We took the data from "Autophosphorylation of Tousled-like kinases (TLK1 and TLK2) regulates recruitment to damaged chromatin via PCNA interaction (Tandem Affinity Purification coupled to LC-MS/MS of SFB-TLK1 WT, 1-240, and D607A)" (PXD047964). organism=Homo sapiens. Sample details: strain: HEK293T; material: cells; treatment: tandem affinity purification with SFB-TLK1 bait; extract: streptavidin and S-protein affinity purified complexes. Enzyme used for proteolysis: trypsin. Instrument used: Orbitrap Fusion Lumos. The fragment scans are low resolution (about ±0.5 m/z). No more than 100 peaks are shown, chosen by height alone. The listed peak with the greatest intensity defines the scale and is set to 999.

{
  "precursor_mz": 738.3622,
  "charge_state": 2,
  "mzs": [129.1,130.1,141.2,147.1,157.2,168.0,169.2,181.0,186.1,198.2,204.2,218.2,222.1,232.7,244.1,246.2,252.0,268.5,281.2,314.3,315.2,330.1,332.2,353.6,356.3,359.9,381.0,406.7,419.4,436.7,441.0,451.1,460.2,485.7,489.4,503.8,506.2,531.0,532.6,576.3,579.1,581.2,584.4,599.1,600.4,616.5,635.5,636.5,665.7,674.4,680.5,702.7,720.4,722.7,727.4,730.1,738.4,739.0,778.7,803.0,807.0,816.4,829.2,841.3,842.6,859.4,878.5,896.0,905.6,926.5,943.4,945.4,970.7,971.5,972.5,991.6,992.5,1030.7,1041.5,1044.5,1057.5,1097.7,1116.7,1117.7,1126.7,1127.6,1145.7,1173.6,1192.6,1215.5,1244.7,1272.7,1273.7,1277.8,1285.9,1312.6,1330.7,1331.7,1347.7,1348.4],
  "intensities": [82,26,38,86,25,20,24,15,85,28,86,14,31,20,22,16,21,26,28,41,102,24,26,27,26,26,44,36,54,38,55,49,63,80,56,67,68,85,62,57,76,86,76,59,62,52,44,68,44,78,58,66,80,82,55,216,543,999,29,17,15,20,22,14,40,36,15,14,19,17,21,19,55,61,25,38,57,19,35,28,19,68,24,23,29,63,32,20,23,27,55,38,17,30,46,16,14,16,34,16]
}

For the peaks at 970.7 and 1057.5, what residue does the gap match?
The gap equals 86.8 and corresponds to serine (S), which has a residue mass of 87.0.

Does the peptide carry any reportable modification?
No modification to report.

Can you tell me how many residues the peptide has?
Length: 13 residues.

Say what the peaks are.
[(147.1, "y(1)+ +K"), (204.2, "y(2)+ +G"), (332.2, "y(3)+ +Q"), (419.4, "y(4)+ +S"), (506.2, "y(5)+ +S"), (635.5, "y(6)+ +E"), (991.6, "y(9)+ +NQN"), (356.3, "b(3)+ +RKA"), (727.4, "b(6)+ +ENQ"), (841.3, "b(7)+ +N"), (970.7, "b(8)+ +E"), (1057.5, "b(9)+ +S"), (1272.7, "b(11)+ +SQ"), (186.1, "y(2)-H2O+"), (859.4, "y(8)-H2O+"), (1173.6, "y(11)-H2O+"), (1126.7, "b(10)-H2O+"), (1127.6, "b(10)-NH3+"), (1312.6, "b(12)-NH3+"), (129.1, "a(1)+ or y(1)-H2O+"), (485.7, "b(8)++ or b(4)+"), (1273.7, "b(11)+ isotope")]

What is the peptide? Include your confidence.
#1 RKAENQNESSQGK (99%)